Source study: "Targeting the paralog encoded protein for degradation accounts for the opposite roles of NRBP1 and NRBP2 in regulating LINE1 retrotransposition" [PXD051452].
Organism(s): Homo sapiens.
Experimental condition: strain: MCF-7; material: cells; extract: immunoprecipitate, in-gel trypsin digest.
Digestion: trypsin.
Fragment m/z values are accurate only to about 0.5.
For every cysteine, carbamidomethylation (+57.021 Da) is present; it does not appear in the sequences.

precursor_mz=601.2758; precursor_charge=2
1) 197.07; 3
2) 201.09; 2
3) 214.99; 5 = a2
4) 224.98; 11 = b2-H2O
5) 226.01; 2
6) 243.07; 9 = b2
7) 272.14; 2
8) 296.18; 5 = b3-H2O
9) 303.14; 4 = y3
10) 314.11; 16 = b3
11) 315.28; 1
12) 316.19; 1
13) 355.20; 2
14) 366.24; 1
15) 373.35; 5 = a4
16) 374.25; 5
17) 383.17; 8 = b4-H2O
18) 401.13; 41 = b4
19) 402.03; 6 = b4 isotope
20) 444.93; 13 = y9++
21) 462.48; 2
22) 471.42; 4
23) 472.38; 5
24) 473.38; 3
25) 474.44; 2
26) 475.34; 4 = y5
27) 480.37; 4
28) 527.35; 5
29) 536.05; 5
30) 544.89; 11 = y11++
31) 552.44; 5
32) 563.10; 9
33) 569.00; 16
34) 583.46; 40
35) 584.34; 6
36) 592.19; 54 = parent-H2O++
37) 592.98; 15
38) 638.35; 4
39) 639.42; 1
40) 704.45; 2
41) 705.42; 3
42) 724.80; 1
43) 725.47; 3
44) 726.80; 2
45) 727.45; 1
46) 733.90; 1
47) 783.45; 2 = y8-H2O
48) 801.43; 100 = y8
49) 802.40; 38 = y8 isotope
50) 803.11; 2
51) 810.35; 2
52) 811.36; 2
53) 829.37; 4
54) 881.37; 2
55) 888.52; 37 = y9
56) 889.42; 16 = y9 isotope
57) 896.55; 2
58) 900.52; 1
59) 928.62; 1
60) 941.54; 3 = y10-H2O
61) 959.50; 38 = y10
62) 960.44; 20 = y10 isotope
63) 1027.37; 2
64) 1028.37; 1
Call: (ac)-AEASPNDTAGAR (prob. 75%); else something unlisted (prob. 25%)
Precursor neutral mass: 1200.537 Da